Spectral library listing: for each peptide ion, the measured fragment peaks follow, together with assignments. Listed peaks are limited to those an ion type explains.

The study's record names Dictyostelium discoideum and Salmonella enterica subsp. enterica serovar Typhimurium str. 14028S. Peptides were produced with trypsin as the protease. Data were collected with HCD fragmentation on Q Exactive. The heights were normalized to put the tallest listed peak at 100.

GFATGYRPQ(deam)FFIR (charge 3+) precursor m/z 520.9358
[120.0805,100] = Imm-F; [177.1015,99] = a2; [678.8534,97] = y11(2+); [643.3353,56] = y10(2+); [205.0962,37] = b2; [592.8112,35] = y9(2+); [669.8484,25] = y11-18(2+); [175.1195,21] = y1
[136.0751,21] = Imm-Y; [808.4305,19] = y6; [582.3350,7] = y4; [564.8006,6] = y8(2+) M+1; [276.1326,6] = b3; [564.2996,5] = y8(2+); [173.0914,5] = internal AT; [634.8196,5] = y10-17(2+)
[514.9285,4] = prec-18(3+); [271.1764,4] = y2-17; [155.0804,3] = internal AT-18; [1167.5826,2] = y9-17; [159.0761,2] = internal TG; [158.0909,2] = y1-17; [221.0909,2] = internal GY; [193.0959,2] = internal GY-28
Match confidence: 0.98

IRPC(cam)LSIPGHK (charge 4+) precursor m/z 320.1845
[438.2445,100] = y4; [253.1650,82] = b2-17; [110.0712,75] = Imm-H; [527.2734,30] = b4; [219.6258,30] = y4(2+); [129.1020,28] = y1-18; [292.1395,27] = internal PGH; [284.1705,26] = y2
[341.1916,23] = y3; [270.1912,23] = b2; [147.1124,20] = y1; [458.2054,17] = internal PC(cam)LS; [420.2339,16] = y4-18; [130.0860,15] = y1-17; [266.1609,15] = y2-18; [323.1813,11] = y3-18
[499.2797,10] = a4; [371.1703,9] = internal PC(cam)L; [175.1185,8] = b3-18(2+); [727.3901,8] = b6; [414.1893,8] = internal RPC(cam); [612.3619,8] = a5; [112.0868,8] = Imm-R-17; [640.3592,7] = b5
[264.1412,7] = b4(2+)
Match confidence: 0.99

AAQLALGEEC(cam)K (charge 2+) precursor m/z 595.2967
[806.3674,100] = y7; [622.2471,99] = y5; [271.1390,89] = b3; [101.0709,83] = Imm-Q; [735.3307,77] = y6; [307.1420,58] = y2; [919.4509,54] = y8; [143.0809,45] = b2
[515.2531,33] = y9-18(2+); [115.0864,28] = a2; [129.1019,24] = y1-18; [200.1023,20] = internal AQ; [384.2220,20] = b4; [436.1836,20] = y3; [418.1739,20] = y3-18; [147.1121,17] = y1
[313.1850,13] = internal AQL; [367.1959,13] = b4-17; [455.2605,13] = b5; [214.1538,12] = internal QL-28; [242.1487,12] = internal QL; [565.2227,11] = y4; [1030.4841,11] = y9-17; [185.1275,10] = internal LA
[316.1121,9] = internal GEE; [289.1314,8] = y2-18; [356.2281,7] = a4; [143.1171,6] = internal LG-28; [130.0858,6] = y1-17; [157.1327,6] = internal LA-28; [187.0708,6] = internal GE; [290.0787,6] = internal EC(cam)
[243.1437,6] = a3; [427.2643,5] = a5; [171.1122,5] = internal LG; [102.0551,5] = Imm-E; [429.1984,5] = internal LGEE; [604.2353,5] = y5-18
Match confidence: 0.99